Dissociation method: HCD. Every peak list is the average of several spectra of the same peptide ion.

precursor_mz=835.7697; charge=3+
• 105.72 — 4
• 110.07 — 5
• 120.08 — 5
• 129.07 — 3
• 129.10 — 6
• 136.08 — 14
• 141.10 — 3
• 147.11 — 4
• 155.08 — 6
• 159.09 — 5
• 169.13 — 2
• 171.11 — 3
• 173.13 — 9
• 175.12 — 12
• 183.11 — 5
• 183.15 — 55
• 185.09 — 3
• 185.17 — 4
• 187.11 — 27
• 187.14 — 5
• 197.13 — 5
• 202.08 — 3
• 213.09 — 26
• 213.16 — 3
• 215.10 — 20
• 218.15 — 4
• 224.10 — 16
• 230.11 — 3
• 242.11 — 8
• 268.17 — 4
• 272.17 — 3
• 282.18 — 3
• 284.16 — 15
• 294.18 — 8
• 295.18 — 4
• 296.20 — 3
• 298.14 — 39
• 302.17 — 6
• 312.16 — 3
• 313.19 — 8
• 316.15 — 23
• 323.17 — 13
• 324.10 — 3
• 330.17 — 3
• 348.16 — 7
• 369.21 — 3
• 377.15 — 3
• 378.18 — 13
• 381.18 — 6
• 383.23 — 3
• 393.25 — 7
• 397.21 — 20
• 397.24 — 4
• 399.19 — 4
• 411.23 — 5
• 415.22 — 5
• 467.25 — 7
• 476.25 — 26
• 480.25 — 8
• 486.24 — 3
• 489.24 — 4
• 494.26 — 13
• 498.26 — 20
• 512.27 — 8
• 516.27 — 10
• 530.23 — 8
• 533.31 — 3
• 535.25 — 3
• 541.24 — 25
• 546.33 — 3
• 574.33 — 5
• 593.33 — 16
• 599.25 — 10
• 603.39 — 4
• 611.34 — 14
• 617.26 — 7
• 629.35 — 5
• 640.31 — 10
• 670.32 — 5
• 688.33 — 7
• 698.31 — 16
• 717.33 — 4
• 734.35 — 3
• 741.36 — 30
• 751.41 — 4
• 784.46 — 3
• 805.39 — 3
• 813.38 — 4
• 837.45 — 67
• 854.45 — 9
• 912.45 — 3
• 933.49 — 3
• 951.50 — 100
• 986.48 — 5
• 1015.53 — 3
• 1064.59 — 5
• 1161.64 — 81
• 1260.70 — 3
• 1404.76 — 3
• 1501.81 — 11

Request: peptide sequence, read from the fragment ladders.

The precursor at m/z 835.7697 with charge 3+ has a neutral mass of 2504.287 Da.

y ions: C-terminus first, starting mass water plus a proton (19.018):
y1 147.11: +128.09 = K
y2 218.15: +71.04 = A
y? 378.18: +160.03 = a gap consistent with C + G
y? 541.24: +163.06 = Y
y? 640.31: +99.07 = V
y? 741.36: +101.05 = T
y? 854.45: +113.09 = L/I
y? 951.50: +97.05 = P
y? 1064.59: +113.09 = L/I
y? 1161.64: +97.05 = P
y? 1260.70: +99.06 = V
y? 1404.76: +144.06 = a gap consistent with G + S
y? 1501.81: +97.05 = P
From the end of the y ladder to the whole peptide (MH+): 1003.48 = an unassigned stretch

b ions read from the N-terminal end; the starting point is a proton (1.007):
b2 215.10: +214.09 = a gap consistent with D + V
b3 316.15: +101.05 = T
b4 415.22: +99.07 = V
b5 516.27: +101.05 = T
b6 629.35: +113.08 = L/I

Joining the ladders at b 629.35 and y 1501.81: 375.14 = an unassigned stretch

From these steps alone: <214.09>TVTL<375.14>P<144.06>VPLPLTVY<160.03>AK. L = Leu or Ile.

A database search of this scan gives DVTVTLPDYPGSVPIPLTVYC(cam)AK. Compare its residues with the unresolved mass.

DV accounts for the 214.09 gap (calc. 214.095).
PDY accounts for the 375.14 gap (calc. 375.143).
GS accounts for the 144.06 gap (calc. 144.053).
C(cam) accounts for the 160.03 gap (calc. 160.031).
The peptide's calculated mass is 2504.287 Da.

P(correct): 99%
Annotation:
951.50  y8
1161.64  y10
298.14  b3-18
741.36  y6
187.11  a2
476.25  y8^2
213.09  int. PD
541.24  y4
316.15  b3
215.10  b2
498.26  b5-18
397.21  b4-18
224.10  int. PGS-18
284.16  int. SVP
611.34  b6-18
136.08  immonium Y
378.18  y3
1501.81  y14
640.31  y5
516.27  b5
854.45  y7
242.11  int. PGS
530.23  int. PDYPG
467.25  y8-18^2
617.26  int. PDYPGS
129.10  y1-18
155.08  int. PG
302.17  int. TVT
415.22  b4
197.13  int. VP
629.35  b6
986.48  b9-18
574.33  int. PLTVY
1064.59  y9
489.24  int. LPDY
147.11  y1
218.15  y2
397.24  int. SVPI
751.41  y14^2
185.09  int. PD-28
1404.76  y13
933.49  y8-18
734.35  int. PLTVYC(cam)
1260.70  y11
324.10  int. YC(cam)
169.13  int. VP-28